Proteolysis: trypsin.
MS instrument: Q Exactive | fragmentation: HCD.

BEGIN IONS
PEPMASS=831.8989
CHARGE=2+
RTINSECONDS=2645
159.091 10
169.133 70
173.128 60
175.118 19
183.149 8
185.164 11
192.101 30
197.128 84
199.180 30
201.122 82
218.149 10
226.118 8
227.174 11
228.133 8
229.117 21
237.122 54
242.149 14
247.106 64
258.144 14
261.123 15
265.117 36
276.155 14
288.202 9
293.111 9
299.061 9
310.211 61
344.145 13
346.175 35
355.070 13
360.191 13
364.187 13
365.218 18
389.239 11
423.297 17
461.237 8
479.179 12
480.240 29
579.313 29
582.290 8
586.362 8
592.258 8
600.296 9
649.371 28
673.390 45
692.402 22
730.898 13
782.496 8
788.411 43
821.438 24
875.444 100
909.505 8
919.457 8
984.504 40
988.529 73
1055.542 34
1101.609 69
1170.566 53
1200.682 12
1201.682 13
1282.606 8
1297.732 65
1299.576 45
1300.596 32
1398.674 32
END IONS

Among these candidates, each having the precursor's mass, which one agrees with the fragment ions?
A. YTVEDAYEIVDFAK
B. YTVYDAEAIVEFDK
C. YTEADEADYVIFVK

Best fit: A
Looking at matched b and y ions, we get 12 for A, 4 for B and 2 for C.

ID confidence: secure, 99%
Fragment matches: y2 +AK = 218.149, y3 +F = 365.218, y4 +D = 480.240, y5 +V = 579.313, y6 +I = 692.402, y7 +E = 821.438, y8 +Y = 984.504, y9 +A = 1055.542, y10 +D = 1170.566, y12 +VE = 1398.674, b2 +YT = 265.117, b3 +V = 364.187, y2-17 = 201.122, b2-18 = 247.106, b3-18 = 346.175, a2 = 237.122, internal-VED = 344.145, internal-EDAY = 479.179